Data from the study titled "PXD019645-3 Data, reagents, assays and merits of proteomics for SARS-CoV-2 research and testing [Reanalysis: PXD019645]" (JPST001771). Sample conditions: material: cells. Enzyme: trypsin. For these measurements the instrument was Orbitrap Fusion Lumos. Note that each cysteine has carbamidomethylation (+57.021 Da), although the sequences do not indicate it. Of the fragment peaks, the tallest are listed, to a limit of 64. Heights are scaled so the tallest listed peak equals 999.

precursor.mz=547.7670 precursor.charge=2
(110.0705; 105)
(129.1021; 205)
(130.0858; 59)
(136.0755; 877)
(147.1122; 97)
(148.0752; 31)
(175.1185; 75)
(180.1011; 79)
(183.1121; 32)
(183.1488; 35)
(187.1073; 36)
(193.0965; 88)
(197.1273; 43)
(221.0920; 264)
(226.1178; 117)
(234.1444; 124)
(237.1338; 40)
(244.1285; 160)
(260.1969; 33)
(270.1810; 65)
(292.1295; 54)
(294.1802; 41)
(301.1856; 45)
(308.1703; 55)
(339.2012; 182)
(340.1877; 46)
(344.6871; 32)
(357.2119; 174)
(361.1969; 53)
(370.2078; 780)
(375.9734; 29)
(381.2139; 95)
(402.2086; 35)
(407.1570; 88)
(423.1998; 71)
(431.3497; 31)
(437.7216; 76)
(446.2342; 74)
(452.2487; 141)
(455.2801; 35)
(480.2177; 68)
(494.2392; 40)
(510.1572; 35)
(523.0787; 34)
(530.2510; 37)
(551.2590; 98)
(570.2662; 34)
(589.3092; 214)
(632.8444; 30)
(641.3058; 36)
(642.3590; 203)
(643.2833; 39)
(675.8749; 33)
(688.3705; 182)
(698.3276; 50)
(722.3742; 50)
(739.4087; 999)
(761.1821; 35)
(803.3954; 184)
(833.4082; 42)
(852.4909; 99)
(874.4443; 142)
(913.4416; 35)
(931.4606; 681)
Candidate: YGADVHAFSK
Confidence in the match: 0.99
Modified residues: none
Chemical formula: C50H71N13O15
Mass error: +0.2 ppm
Intensity explained: 49%
Bonds covered: 9 of 9
Order not shown by the fragments: none
Interpreted peaks:
immonium H: 110.07
y1-18: 129.10
y1-17: 130.09
immonium Y: 136.08
y1: 147.11
a2: 193.10
b2: 221.09
y2: 234.14
internal-VH: 237.13
b3: 292.13
internal-VHA: 308.17
y6^2: 344.69
y3: 381.21
y7^2: 402.21
b4: 407.16
internal-ADVH: 423.20
y8^2: 437.72
y4: 452.25
y5: 589.31
b6: 643.28
y6: 688.37
y7: 803.40
y8: 874.44
y9-18: 913.44
y9: 931.46